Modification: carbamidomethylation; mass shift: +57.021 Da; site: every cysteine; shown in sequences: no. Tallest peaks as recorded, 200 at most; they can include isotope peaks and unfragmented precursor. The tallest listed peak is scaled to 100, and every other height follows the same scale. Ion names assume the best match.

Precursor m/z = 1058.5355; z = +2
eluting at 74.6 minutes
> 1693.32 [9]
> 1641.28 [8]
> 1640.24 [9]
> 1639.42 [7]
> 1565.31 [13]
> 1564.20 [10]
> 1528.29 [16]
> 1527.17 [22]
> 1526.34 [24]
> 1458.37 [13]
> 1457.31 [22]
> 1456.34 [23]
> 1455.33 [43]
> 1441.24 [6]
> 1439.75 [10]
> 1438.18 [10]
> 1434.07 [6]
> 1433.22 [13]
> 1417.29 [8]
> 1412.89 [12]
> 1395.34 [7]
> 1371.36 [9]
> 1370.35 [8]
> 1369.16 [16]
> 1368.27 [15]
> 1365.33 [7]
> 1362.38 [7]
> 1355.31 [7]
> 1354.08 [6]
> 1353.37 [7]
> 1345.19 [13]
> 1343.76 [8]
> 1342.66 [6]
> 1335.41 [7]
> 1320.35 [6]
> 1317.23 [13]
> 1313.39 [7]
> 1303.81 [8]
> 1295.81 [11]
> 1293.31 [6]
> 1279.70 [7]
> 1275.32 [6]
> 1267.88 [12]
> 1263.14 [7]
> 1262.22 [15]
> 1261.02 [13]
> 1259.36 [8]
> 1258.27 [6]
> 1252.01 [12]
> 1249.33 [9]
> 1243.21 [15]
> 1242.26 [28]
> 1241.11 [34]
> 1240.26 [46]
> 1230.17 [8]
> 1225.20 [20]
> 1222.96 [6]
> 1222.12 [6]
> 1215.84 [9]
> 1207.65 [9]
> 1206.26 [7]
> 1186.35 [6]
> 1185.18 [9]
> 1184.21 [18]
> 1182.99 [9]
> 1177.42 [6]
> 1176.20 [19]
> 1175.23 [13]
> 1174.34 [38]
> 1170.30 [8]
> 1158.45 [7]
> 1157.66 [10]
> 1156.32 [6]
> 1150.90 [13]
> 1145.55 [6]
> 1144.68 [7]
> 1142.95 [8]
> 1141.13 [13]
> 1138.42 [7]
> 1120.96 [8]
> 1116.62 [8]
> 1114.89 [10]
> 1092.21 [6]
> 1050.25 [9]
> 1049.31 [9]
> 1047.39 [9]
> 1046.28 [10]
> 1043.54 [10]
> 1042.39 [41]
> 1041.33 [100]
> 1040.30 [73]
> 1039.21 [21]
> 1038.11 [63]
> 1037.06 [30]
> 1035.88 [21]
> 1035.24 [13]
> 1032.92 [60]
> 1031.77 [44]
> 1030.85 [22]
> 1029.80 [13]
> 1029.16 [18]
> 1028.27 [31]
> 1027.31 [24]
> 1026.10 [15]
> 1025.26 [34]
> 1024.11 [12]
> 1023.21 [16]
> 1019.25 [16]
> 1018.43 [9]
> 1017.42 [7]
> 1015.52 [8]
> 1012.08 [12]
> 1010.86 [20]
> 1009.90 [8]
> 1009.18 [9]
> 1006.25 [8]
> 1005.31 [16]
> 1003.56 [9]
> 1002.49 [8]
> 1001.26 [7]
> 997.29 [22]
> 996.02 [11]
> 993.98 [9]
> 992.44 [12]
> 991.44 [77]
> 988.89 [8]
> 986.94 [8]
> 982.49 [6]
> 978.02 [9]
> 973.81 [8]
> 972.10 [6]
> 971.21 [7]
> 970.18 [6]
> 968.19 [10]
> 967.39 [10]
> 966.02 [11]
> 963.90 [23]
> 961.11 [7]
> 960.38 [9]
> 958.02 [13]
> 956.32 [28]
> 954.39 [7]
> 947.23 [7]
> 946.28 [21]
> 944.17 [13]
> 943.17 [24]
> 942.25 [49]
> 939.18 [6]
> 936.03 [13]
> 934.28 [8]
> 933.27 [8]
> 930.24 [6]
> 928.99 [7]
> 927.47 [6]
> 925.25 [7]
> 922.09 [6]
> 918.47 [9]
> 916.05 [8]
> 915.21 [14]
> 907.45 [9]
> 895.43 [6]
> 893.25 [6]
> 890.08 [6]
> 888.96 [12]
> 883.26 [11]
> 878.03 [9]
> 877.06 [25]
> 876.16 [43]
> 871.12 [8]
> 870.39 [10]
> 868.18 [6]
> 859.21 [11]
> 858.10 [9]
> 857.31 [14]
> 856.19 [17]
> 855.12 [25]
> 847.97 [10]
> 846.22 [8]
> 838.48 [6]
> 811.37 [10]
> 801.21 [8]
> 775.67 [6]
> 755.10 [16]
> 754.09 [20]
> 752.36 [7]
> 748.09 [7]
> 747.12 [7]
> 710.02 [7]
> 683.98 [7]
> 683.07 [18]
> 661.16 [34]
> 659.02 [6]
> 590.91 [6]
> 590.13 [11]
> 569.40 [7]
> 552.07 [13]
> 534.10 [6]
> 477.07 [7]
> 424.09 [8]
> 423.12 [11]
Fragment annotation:
942.25	y8
1240.26	y11
876.16	b8
1455.33	y13
1174.34	b11
661.16	b6
1241.11	y11 isotope
855.12	y7
877.06	b8 isotope
1526.34	y14
943.17	y8 isotope
1456.34	y13 isotope
1527.17	y14 isotope
754.09	y6
683.07	y5
856.19	y7 isotope
1369.16	y12 isotope
1368.27	y12
915.21	b9-H2O
552.07	y4
1175.23	b11 isotope
859.21	b8-NH3
423.12	y3
590.13	b5
1049.31	precursor-H2O²⁺
933.27	b9
916.05	b9-H2O isotope
683.98	y5 isotope
1362.38	b13
925.25	y8-NH3
477.07	b4
748.09	b7
534.10	y4-H2O
1156.32	b11-H2O
Shortlist:
* YAEILASQGQLSTAMEYLK (0.95)
PTMs: none; Monoisotopic mass: 2115.0558 Da; Precursor error: +0.3 ppm; Cleavages seen: 12 of 18; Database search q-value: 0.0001; Observed mass: 2115.056 Da; Stretches of unproven order: Y1-I4, Q10-L11, Y17-K19

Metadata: Protease: trypsin. The fragments were produced by CID. Expect fragment mass errors of up to 0.5 m/z.